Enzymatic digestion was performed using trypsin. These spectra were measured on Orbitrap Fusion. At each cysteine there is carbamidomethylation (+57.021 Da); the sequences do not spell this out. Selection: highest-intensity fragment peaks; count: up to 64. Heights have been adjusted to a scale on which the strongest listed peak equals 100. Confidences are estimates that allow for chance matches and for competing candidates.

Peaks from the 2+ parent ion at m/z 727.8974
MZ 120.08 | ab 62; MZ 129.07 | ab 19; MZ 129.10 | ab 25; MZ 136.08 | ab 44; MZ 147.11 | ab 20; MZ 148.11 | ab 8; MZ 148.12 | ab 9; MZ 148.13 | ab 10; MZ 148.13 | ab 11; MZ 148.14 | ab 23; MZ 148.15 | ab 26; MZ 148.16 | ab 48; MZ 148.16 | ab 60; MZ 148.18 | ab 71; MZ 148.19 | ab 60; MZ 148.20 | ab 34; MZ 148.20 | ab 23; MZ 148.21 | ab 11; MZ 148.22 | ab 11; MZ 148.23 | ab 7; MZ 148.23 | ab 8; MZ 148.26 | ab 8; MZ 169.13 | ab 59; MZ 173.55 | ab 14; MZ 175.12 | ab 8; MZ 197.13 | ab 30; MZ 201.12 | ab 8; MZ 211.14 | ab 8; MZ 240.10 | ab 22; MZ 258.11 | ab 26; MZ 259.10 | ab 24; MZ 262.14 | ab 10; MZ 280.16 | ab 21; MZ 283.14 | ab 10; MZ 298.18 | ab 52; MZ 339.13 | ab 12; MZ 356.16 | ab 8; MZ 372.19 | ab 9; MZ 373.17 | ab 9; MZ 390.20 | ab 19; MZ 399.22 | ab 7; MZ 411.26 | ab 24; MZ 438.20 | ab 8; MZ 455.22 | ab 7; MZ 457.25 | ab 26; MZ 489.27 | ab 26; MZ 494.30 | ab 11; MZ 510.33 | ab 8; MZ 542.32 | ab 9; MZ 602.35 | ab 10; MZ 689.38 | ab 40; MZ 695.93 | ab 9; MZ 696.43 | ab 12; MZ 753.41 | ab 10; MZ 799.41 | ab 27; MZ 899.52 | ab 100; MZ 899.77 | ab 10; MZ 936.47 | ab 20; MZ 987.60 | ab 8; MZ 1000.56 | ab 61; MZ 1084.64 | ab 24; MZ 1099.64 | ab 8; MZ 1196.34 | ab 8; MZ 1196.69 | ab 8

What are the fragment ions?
{"y1-H2O": 129.10, "y1": 147.11, "b3": 259.10, "y2": 262.14, "int PVT-H2O": 280.16, "int PVT": 298.18, "b4-NH3": 339.13, "b4": 356.16, "y3-H2O": 372.19, "y3-NH3": 373.17, "y3": 390.20, "int TPLS": 399.22, "int VTPL": 411.26, "b5-NH3": 438.20, "b5": 455.22, "y4": 489.27, "int PLSLV": 510.33, "y5": 602.35, "y6": 689.38, "y8": 899.52, "y9": 1000.56, "y10": 1099.64, "y11": 1196.69}

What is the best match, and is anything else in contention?
GSNPVTPLSLVQDK, probability 99%

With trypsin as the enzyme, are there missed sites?
Missed sites: 0.

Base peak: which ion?
That's y8 at m/z 899.52, in other words the last 8 residues (PLSLVQDK), charge 1+.